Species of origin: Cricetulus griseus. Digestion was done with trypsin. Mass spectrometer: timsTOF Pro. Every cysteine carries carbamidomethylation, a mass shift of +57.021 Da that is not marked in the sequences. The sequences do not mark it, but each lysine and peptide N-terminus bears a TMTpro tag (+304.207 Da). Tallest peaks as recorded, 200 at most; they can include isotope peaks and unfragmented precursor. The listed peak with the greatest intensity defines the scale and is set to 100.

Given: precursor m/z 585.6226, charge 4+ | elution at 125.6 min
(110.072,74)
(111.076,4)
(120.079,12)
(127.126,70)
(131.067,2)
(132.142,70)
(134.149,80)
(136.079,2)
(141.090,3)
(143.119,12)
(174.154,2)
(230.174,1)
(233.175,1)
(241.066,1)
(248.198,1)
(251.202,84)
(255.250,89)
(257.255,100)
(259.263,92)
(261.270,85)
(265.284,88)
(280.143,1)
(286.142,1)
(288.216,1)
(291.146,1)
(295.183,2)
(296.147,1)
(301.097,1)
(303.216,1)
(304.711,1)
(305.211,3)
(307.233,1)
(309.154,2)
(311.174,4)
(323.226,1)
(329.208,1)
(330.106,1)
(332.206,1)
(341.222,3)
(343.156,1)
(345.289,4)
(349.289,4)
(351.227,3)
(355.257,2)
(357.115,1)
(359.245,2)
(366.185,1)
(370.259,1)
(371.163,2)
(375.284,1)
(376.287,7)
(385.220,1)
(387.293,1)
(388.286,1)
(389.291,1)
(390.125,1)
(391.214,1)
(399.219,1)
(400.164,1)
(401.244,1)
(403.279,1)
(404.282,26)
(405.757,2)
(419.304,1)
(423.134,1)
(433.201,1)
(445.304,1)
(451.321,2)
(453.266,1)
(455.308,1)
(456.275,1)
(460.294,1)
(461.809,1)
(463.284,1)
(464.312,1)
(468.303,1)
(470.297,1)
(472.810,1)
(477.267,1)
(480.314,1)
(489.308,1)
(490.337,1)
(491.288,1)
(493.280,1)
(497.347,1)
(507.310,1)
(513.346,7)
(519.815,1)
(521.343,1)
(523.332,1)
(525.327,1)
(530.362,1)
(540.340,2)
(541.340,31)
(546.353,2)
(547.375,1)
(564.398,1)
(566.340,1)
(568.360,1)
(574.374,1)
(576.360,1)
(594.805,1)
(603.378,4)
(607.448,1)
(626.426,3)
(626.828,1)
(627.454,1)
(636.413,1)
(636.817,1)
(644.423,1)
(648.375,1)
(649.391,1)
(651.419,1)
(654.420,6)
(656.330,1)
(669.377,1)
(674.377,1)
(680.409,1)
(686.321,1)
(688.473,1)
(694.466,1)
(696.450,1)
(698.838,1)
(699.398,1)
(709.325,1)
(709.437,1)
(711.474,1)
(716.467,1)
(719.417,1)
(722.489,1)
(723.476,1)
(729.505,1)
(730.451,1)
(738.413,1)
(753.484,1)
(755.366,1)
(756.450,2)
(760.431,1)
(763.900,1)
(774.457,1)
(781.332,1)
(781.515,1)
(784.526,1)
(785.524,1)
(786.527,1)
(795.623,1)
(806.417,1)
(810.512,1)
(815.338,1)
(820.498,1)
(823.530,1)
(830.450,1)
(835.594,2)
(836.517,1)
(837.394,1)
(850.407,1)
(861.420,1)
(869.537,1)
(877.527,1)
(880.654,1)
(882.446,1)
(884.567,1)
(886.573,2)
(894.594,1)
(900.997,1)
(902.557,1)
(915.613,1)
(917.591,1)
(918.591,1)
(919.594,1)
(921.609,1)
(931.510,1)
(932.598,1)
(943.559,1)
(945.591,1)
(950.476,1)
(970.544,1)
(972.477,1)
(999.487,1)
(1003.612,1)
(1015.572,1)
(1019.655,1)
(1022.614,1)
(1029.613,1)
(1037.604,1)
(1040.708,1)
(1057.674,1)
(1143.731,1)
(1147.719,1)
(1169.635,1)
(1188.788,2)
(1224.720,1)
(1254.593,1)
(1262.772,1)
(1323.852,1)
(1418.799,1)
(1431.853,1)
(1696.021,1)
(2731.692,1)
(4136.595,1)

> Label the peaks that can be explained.
134.15 reporter
110.07 H immonium
127.13 reporter
132.14 reporter
541.34 b(2)
404.28 b(1)
120.08 F immonium
376.29 a(1)
513.35 a(2)
654.42 b(3)
111.08 H immonium isotope
305.21 tag ion
626.43 a(3)
451.32 y(1)
405.76 b(5)++
753.48 b(4)
521.34 y(4)++
576.36 b(8)++
810.51 b(5)
519.82 b(7)++
651.42 y(6)++
523.33 b(2)-H2O
399.22 internal GIDI
636.41 b(3)-H2O

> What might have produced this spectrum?
1. VHLVGIDIFTGKK | firm, 99%